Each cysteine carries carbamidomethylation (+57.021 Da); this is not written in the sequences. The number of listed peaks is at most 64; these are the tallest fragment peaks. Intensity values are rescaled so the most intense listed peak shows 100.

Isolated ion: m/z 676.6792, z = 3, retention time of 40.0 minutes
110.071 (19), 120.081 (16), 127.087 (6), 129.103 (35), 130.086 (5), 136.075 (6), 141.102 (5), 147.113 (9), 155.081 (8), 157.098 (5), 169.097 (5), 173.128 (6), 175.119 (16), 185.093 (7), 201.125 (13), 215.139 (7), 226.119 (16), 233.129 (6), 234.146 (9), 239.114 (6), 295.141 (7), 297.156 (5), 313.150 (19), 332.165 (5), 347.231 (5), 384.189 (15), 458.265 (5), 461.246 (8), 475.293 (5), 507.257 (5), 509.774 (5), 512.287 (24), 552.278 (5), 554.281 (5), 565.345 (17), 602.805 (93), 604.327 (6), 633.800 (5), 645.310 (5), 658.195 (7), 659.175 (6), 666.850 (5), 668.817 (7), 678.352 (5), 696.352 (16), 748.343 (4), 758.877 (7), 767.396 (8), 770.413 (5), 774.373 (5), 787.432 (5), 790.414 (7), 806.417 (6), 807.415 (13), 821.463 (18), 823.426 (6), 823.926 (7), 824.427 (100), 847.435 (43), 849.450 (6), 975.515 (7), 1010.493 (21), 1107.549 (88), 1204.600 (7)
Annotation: y1 +K = 147.113, y2 +S = 234.146, y3 +L = 347.231, y4 +Q = 475.293, y5 +E = 604.327, y6 +W = 790.414, y7 +G = 847.435, y8 +Y = 1010.493, y9 +P = 1107.549, y9²⁺ = 554.281, y10 +P = 1204.600, y10²⁺ = 602.805, y14²⁺ = 758.877, b3²⁺ +KSP = 157.098, b5 +QA = 512.287, b8 +PSA = 767.396, b9 +G = 824.427, b10²⁺ +P = 461.246, b11²⁺ +P = 509.774, y1-H2O = 129.103, y1-NH3 = 130.086, y4-NH3 = 458.265, b7-H2O = 678.352, b9-H2O = 806.417, b9-NH3 = 807.415, int(GP-CO) = 127.087, int(AP-CO) = 141.102, int(GP) = 155.081, int(AP) = 169.097, int(LS-CO) = 173.128, int(SP) = 185.093, int(LS) = 201.125, int(PQ) = 226.119, int(SPQ-H2O) = 295.141, int(PQA) = 297.156, int(SPQ) = 313.150, int(SPQA) = 384.189, int(PSAGPP) = 507.257, int(PQAPSA) = 552.278, immonium Y = 136.075
Proposed peptides:
  KSPQAPSAGPPYGWEQLSK (almost certain)
Formula: C92H138N24O28; Theoretical neutral mass: 2027.0112 Da; Explained intensity: 76%; Source protein: Zinc finger protein 764 (ZNF764, Q96H86); Residues: 135-153; Taxon: Homo sapiens; Neutral mass: 2027.016 Da; Order not shown by the fragments: K1-P3, Q4-A5, P6-A8

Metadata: The biological material was derived from Homo sapiens. The technique used to fragment the peptides was HCD.